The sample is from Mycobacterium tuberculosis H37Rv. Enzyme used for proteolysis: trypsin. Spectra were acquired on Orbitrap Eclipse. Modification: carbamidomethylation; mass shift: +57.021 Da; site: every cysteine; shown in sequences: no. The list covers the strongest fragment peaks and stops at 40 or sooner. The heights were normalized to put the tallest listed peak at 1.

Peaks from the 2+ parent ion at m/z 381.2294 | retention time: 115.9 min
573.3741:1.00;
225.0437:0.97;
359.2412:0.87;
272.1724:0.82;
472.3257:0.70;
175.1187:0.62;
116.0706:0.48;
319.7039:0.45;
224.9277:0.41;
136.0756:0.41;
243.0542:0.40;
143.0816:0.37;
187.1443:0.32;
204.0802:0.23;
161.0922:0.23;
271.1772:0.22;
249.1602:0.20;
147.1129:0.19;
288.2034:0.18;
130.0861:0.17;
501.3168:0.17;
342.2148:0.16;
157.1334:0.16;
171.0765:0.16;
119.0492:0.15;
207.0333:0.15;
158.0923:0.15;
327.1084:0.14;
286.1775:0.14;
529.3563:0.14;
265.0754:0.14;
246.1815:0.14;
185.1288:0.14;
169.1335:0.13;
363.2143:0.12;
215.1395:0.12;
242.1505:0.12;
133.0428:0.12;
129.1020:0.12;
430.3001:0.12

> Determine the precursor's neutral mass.
Multiplying (m/z − 1.00728) by 2 gives a neutral mass of 760.444 Da.

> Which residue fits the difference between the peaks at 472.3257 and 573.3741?
Peak-to-peak difference 101.0484; matches threonine (T), residue mass 101.0477.

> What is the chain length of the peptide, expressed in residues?
Residues: 7.

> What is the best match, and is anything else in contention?
STTLALR [almost certain, 99%]

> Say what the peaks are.
m/z 175.12: y1
m/z 288.20: y2
m/z 359.24: y3
m/z 472.33: y4
m/z 573.37: y5
m/z 158.09: y1-NH3
m/z 271.18: y2-NH3
m/z 342.21: y3-NH3
m/z 171.08: b2-H2O
m/z 161.09: a2
m/z 286.18: int. TLA